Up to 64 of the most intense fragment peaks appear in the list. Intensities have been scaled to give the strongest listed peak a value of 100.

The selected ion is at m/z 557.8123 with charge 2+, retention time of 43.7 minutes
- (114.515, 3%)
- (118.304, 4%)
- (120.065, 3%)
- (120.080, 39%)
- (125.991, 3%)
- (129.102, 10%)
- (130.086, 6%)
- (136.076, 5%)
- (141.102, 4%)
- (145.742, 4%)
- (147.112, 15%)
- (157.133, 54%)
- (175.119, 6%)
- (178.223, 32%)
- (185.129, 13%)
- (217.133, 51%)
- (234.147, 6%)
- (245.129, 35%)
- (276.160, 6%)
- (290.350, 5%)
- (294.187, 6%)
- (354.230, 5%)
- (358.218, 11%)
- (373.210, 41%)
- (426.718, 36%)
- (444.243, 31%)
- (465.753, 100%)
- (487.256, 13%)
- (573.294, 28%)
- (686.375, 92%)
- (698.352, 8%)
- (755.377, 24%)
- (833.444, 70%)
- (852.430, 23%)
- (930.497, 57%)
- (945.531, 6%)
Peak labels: {"y1": 147.112, "y2": 276.160, "y3": 373.210, "y4": 444.243, "y5": 573.294, "y6": 686.375, "y7": 833.444, "y8": 930.497, "y8++": 465.753, "b2": 185.129, "y1-H2O": 129.102, "y1-NH3": 130.086, "a2": 157.133, "internal-PF-CO": 217.133, "internal-PF": 245.129, "internal-PFLE": 487.256, "imm(F)": 120.080}
Peptide call: AIPFLEAPEK - 0.99
PTMs: none; Mass error: +2.7 ppm; Intensity explained: 77%; Bonds covered: 8 of 9; Protein: Uncharacterized protein (I4F81_002723, A0ACC3BQ75); Protein positions: 39-48; Precursor neutral mass: 1113.610 Da

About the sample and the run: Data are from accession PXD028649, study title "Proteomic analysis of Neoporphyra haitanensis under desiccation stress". The biological material was derived from Pyropia haitanensis. The sample: material: thalli; treatment: hydrated (control). Proteolytic enzyme: trypsin. Instrument: Orbitrap Fusion Lumos, HCD.